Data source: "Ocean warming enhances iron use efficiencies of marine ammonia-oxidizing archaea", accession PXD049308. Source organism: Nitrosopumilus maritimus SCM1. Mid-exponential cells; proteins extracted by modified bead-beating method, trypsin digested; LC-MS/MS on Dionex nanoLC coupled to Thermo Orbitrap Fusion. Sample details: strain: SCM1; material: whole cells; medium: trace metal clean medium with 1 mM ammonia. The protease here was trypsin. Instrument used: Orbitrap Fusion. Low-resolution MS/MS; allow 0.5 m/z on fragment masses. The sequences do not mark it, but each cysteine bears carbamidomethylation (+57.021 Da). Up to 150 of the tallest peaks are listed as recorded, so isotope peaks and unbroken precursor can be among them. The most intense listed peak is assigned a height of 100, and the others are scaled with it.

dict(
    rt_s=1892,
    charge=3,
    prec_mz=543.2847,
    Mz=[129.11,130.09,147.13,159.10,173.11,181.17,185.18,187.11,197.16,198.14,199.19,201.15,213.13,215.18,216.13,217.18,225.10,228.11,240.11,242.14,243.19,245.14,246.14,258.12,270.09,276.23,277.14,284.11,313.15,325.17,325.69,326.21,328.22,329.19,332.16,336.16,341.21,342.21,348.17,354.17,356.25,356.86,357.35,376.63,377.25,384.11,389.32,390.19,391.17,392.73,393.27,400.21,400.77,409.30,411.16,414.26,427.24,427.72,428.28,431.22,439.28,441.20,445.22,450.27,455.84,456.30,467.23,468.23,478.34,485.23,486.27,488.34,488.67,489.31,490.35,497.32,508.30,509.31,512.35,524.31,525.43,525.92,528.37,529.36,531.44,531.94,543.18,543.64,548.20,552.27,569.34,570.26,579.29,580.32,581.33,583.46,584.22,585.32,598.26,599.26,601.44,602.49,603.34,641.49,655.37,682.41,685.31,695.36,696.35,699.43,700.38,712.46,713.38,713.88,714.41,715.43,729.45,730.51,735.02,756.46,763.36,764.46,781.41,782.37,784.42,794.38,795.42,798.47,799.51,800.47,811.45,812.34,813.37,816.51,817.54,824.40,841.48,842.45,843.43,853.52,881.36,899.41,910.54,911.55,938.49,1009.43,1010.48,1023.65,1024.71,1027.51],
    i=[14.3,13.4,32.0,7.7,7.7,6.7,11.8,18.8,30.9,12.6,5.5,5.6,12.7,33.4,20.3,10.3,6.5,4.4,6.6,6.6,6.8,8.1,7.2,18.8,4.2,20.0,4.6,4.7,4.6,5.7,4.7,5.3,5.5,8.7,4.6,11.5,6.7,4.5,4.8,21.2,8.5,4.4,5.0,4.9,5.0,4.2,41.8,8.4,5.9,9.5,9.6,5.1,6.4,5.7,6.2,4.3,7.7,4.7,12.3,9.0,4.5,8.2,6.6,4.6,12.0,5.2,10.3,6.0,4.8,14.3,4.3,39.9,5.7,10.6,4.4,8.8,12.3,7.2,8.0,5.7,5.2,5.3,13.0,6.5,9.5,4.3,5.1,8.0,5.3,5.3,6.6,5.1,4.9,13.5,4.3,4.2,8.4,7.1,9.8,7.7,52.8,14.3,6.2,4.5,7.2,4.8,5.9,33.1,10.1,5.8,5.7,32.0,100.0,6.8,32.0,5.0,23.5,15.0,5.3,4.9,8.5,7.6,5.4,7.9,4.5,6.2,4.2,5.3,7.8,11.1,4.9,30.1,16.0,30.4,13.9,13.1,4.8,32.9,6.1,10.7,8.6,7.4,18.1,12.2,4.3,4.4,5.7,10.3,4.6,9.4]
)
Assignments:
147.13: y1
276.23: y2
389.32: y3
488.34: y4
601.44: y5
729.45: y6
816.51: y7
354.17: b3
485.23: b4
598.26: b5
713.38: b6
812.34: b7
899.41: b8
1027.51: b9
129.11: y1-H2O
583.46: y5-H2O
712.46: y6-NH3
336.16: b3-H2O
467.23: b4-H2O
580.32: b5-H2O
695.36: b6-H2O
441.20: b8-H2O^2
390.19: y3 isotope
486.27: b4 isotope
581.33: b5-H2O isotope
602.49: y5 isotope
696.35: b6-H2O isotope
813.37: b7 isotope
817.54: y7 isotope
Best match: ESHMIDVSQLVIEK
Estimated confidence: 99%
Also possible: none
Modified residues: none
Error: +2.2 ppm
Observed mass: 1626.832 Da
Order taken from the database: E1-H3